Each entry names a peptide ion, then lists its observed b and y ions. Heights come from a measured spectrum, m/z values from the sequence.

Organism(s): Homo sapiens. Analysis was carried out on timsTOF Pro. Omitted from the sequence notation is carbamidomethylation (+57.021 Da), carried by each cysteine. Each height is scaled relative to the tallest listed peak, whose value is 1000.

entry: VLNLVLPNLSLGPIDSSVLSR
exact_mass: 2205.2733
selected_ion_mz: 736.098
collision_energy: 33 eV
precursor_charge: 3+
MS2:
Peak: 327.203 / 608 (b3)
Peak: 375.235 / 489 (y3)
Peak: 440.287 / 318 (b4)
Peak: 474.303 / 324 (y4)
Peak: 487.269 / 1000 (y9++)
Peak: 515.780 / 750 (y10++)
Peak: 539.355 / 597 (b5)
Peak: 561.336 / 597 (y5)
Peak: 648.367 / 585 (y6)
Peak: 652.439 / 455 (b6)
Peak: 763.394 / 966 (y7)
Peak: 777.928 / 966 (y15++)
Peak: 863.535 / 119 (b8)
Peak: 876.479 / 705 (y8)
Peak: 973.531 / 392 (y9)
Peak: 976.619 / 466 (b9)
Peak: 1030.553 / 199 (y10)
Peak: 1063.651 / 528 (b10)
Peak: 1143.637 / 261 (y11)
Peak: 1230.669 / 375 (y12)
Peak: 1233.757 / 290 (b12)
Peak: 1443.893 / 182 (b14)
Peak: 1457.796 / 392 (y14)

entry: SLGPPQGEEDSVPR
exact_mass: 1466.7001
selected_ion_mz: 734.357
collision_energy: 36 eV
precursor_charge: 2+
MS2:
Peak: 258.145 / 183 (b3)
Peak: 272.172 / 916 (y2)
Peak: 371.240 / 702 (y3)
Peak: 452.250 / 366 (b5)
Peak: 458.272 / 473 (y4)
Peak: 573.299 / 328 (y5)
Peak: 580.309 / 1000 (b6)
Peak: 702.342 / 344 (y6)
Peak: 831.384 / 603 (y7)
Peak: 888.406 / 733 (y8)
Peak: 1097.475 / 397 (b11)
Peak: 1113.517 / 656 (y10)
Peak: 1196.543 / 565 (b12)
Peak: 1210.570 / 702 (y11)
Peak: 1267.591 / 84 (y12)
Peak: 1293.596 / 725 (b13)

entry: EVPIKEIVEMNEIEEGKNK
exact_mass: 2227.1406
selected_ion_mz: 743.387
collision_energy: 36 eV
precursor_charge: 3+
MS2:
Peak: 229.118 / 909 (b2)
Peak: 261.156 / 458 (y2)
Peak: 446.272 / 1000 (y4)
Peak: 575.315 / 634 (y5)
Peak: 704.357 / 479 (y6)
Peak: 817.441 / 951 (y7)
Peak: 895.454 / 394 (y15++)
Peak: 908.545 / 444 (b8)
Peak: 946.484 / 310 (y8)
Peak: 1000.522 / 887 (y17++)
Peak: 1037.588 / 563 (b9)
Peak: 1060.527 / 430 (y9)
Peak: 1320.610 / 493 (y11)

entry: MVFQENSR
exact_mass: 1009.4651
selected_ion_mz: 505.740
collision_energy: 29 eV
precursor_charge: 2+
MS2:
Peak: 376.194 / 521 (y3)
Peak: 378.185 / 286 (b3)
Peak: 505.237 / 277 (y4)
Peak: 506.243 / 205 (b4)
Peak: 633.295 / 622 (y5)
Peak: 780.363 / 1000 (y6)
Peak: 879.432 / 283 (y7)

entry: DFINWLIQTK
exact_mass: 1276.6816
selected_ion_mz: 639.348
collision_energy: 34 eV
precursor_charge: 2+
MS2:
Peak: 248.160 / 221 (y2)
Peak: 263.103 / 467 (b2)
Peak: 376.187 / 367 (b3)
Peak: 376.219 / 442 (y3)
Peak: 489.303 / 1000 (y4)
Peak: 490.230 / 116 (b4)
Peak: 602.387 / 699 (y5)
Peak: 676.309 / 131 (b5)
Peak: 788.466 / 309 (y6)
Peak: 789.393 / 151 (b6)
Peak: 902.477 / 106 (b7)
Peak: 902.509 / 713 (y7)
Peak: 1015.594 / 482 (y8)

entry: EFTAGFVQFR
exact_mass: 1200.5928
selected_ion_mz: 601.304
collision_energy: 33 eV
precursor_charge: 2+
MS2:
Peak: 277.118 / 288 (b2)
Peak: 322.187 / 159 (y2)
Peak: 378.166 / 179 (b3)
Peak: 450.246 / 472 (y3)
Peak: 506.225 / 210 (b5)
Peak: 549.314 / 834 (y4)
Peak: 696.383 / 461 (y5)
Peak: 753.404 / 1000 (y6)
Peak: 824.441 / 897 (y7)
Peak: 925.489 / 895 (y8)
Peak: 1072.557 / 153 (y9)

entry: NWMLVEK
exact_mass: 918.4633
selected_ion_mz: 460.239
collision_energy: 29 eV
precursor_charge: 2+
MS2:
Peak: 276.155 / 633 (y2)
Peak: 375.224 / 517 (y3)
Peak: 432.170 / 425 (b3)
Peak: 488.308 / 1000 (y4)
Peak: 619.348 / 500 (y5)
Peak: 805.428 / 767 (y6)

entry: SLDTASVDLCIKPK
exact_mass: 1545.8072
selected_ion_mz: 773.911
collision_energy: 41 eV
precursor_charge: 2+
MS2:
Peak: 316.150 / 954 (b3)
Peak: 372.261 / 852 (y3)
Peak: 417.198 / 629 (b4)
Peak: 485.345 / 722 (y4)
Peak: 575.267 / 769 (b6)
Peak: 645.375 / 769 (y5)
Peak: 674.336 / 1000 (b7)
Peak: 758.459 / 435 (y6)
Peak: 873.486 / 972 (y7)
Peak: 972.555 / 685 (y8)
Peak: 1059.587 / 519 (y9)
Peak: 1130.624 / 694 (y10)
Peak: 1346.698 / 657 (y12)

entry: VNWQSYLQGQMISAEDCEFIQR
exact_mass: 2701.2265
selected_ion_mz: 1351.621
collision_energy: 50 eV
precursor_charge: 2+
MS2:
Peak: 528.257 / 527 (b4)
Peak: 563.330 / 295 (y4)
Peak: 615.289 / 651 (b5)
Peak: 778.352 / 636 (b6)
Peak: 967.430 / 853 (y7)
Peak: 1019.495 / 550 (b8)
Peak: 1076.516 / 1000 (b9)
Peak: 1096.473 / 310 (y8)
Peak: 1167.510 / 667 (y9)
Peak: 1254.542 / 527 (y10)
Peak: 1335.615 / 512 (b11)
Peak: 1367.626 / 194 (y11)
Peak: 1683.746 / 434 (y14)